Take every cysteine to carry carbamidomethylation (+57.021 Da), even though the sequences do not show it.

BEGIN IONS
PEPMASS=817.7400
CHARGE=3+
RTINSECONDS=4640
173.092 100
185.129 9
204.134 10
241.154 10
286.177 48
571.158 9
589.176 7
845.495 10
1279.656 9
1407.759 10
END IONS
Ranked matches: {"TALAGDDDDAVKTAFDKLNASQGK": "90%"}
Chemical formula: C103H167N29O40 | Error: +2.3 ppm | Bond coverage: 5 of 23 | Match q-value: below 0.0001 | Source protein: Chaperone protein DnaK (dnaK, A0A4Y3QNS4) | Residues: 550-573 | Observed mass: 2450.198 Da | Order taken from the database: T1-A2, A4-V11, T13-Q22, G23-K24
What each peak is: 204.13 -> y2; 1279.66 -> y12; 1407.76 -> y13; 173.09 -> b2; 286.18 -> b3; 185.13 -> internal AL

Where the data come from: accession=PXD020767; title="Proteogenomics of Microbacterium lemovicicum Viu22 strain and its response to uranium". This sample is of Microbacterium sp. LEw-1055 origin. Sample conditions: strain: Viu22. The proteins were cleaved with trypsin. Instrument of acquisition: Q Exactive HF.